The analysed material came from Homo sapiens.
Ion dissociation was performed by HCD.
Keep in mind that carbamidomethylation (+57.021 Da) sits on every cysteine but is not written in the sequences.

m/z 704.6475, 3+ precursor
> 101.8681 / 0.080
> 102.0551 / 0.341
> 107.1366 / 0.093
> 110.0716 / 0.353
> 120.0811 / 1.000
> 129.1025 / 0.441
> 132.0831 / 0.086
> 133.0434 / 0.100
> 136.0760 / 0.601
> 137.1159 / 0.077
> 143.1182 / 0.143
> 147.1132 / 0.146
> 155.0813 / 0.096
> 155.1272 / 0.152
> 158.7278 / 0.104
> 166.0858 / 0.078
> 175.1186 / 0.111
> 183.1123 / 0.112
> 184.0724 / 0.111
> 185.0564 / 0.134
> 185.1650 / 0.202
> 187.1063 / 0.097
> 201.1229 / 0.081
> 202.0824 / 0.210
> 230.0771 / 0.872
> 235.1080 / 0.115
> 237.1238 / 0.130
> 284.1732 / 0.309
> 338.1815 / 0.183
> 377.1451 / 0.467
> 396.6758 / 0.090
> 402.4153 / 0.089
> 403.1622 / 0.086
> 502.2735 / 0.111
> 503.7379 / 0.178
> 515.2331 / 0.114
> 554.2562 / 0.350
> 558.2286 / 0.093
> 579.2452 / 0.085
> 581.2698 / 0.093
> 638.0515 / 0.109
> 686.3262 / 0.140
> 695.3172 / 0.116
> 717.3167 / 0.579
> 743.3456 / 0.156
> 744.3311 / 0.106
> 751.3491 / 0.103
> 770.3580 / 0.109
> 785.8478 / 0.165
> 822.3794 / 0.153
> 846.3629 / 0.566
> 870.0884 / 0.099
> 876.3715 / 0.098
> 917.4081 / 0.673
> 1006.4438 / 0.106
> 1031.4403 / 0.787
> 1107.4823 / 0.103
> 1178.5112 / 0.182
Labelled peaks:
mz,ion
175.1186,y1
338.1815,y2
554.2562,y4
717.3167,y5
846.3629,y6
1031.4403,y8
1178.5112,y9
377.1451,NDF internal
102.0551,imm(E)
120.0811,imm(F)
136.0760,imm(Y)
Suggested sequence: (ac)-RQSYKNDFNAEYSEYR
Confidence in the match: high, 90%
Elemental formula: C92H130N26O32
Monoisotopic mass: 2110.9344 Da
Error: -6.5 ppm
Share of listed intensity explained: 41%
Backbone bonds with an ion: 7 of 15
From protein: RNA polymerase II elongation factor ELL (ELL, P55199)
Observed mass: 2110.921 Da
Residues whose order the peaks leave open: R1-D7, N9-A10, S13-E14